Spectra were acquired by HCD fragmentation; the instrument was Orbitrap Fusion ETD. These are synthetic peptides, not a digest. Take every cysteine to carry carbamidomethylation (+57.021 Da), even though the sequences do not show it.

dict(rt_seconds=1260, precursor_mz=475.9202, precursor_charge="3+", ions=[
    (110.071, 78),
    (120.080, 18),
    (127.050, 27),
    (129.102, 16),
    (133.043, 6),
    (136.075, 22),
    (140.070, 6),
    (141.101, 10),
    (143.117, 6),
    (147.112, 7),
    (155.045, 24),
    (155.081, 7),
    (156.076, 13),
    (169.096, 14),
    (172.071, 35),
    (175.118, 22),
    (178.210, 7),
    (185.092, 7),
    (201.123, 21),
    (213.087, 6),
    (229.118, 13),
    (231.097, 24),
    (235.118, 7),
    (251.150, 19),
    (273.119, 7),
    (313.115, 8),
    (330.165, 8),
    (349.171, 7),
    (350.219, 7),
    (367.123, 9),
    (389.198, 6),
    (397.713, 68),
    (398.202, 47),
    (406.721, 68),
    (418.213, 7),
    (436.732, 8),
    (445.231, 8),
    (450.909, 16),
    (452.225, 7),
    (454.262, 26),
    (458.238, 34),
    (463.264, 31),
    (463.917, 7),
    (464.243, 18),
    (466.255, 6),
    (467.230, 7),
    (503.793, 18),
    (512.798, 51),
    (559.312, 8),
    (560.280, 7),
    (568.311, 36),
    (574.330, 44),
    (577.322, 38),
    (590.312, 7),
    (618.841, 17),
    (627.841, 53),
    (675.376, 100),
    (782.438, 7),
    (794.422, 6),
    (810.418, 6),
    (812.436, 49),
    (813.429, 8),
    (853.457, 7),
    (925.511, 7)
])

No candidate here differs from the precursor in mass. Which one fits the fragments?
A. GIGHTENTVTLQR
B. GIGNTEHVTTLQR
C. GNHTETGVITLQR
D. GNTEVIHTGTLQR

D
Matched b and y ion counts: 2 for A, 1 for B, 4 for C and 12 for D.

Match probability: 0.99
Fragment matches: [(110.071, "H immonium"), (155.045, "b2-NH3+"), (172.071, "b2+"), (175.118, "y1+"), (201.123, "int(EV-CO)"), (213.087, "int(TE-H2O)"), (229.118, "int(EV)"), (231.097, "int(TE)"), (251.150, "int(IH)"), (273.119, "b3+"), (330.165, "int(TEV)"), (350.219, "int(VIH)"), (397.713, "y7-H2O++"), (406.721, "y7++"), (454.262, "y8-H2O++"), (463.264, "y8++"), (503.793, "y9-H2O++"), (512.798, "y9++"), (568.311, "y10-H2O++"), (574.330, "y5+"), (577.322, "y10++"), (618.841, "y11-H2O++"), (627.841, "y11++"), (675.376, "y6+"), (794.422, "y7-H2O+"), (812.436, "y7+"), (813.429, "y7+ isotope"), (925.511, "y8+")]